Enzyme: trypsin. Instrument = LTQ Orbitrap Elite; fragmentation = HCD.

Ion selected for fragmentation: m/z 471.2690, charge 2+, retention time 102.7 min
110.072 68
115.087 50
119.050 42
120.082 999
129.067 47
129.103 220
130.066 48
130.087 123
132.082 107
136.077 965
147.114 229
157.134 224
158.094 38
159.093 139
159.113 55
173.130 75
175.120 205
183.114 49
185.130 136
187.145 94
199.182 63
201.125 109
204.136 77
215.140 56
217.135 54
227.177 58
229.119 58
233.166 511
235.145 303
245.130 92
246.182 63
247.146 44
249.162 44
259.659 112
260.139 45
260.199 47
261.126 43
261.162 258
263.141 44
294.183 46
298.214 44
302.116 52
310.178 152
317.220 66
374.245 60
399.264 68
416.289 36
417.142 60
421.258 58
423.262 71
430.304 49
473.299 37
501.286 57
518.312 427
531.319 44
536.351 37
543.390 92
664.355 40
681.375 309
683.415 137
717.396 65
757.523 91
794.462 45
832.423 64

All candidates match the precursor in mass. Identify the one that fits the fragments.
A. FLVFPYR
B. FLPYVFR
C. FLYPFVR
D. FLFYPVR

C = FLYPFVR. Ion types: b and y; matched: 4 for A, 5 for B, 7 for C and 4 for D.

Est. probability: 99%
Peak annotations: Imm-F 120.082; Imm-Y 136.077; y1-NH3 158.094; y1 175.120; internal PF-CO 217.135; a2 233.166; internal PF 245.130; internal FV 247.146; y4++ 259.659; internal YP 261.126; b2 261.162; y3 421.258; y4-NH3 501.286; y4 518.312; y5-NH3 664.355; y5 681.375; y6 794.462
Looks chimeric with: LATILAIVK/2 at m/z 471.33, with y1 147.114; b2 185.130; y2 246.182; b4 399.264; y4 430.304; y5 543.390; y7 757.523